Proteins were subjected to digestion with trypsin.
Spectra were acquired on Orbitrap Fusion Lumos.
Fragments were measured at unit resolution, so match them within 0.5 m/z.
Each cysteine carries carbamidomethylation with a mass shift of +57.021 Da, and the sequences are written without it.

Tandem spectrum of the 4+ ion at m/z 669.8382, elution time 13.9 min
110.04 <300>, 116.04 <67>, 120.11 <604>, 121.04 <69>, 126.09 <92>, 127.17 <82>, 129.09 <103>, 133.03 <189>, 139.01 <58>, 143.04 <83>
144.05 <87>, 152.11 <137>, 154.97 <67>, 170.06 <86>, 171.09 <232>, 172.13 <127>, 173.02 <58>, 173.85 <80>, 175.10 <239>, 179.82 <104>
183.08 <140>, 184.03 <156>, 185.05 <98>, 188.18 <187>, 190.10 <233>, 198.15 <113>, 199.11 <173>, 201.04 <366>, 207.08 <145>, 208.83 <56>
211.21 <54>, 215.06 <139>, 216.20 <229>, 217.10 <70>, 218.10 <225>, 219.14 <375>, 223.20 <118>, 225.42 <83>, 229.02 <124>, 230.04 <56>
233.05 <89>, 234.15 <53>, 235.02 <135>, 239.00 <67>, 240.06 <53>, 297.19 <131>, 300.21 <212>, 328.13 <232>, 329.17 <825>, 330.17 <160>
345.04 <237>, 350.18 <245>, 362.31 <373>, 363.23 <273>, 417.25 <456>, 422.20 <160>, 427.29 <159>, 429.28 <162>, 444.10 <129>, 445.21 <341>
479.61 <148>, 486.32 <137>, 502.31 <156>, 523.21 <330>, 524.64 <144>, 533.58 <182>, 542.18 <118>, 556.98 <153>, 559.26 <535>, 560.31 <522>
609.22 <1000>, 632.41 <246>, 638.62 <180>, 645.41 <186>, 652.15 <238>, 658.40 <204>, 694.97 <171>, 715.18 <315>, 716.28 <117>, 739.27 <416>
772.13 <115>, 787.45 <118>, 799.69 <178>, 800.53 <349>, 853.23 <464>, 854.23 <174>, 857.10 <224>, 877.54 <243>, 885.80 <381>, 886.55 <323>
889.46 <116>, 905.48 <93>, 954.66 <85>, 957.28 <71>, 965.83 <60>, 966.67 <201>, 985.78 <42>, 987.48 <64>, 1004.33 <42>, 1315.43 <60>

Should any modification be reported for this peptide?
No modification to report.

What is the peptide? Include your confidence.
QSFVDLGCGNGLLVHILSNEGHPGR
Estimated confidence: high, 99%

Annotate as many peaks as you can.
110.04 is immonium H | 120.11 is immonium F | 175.10 is y1 | 198.15 is b2-H2O | 199.11 is b2-NH3 | 215.06 is y2-NH3 | 216.20 is b2 | 329.17 is y3 | 345.04 is b3-H2O | 427.29 is y8++ | 444.10 is b4-H2O | 523.21 is y5 | 559.26 is b5-H2O | 652.15 is y6 | 658.40 is y12++ | 715.18 is y13++ | 739.27 is y21+++ | 799.69 is b15++ or y15++ | 853.23 is y8 | 854.23 is y8 13C | 857.10 is y16++ | 885.80 is y17++ | 965.83 is y18++ | 1315.43 is y12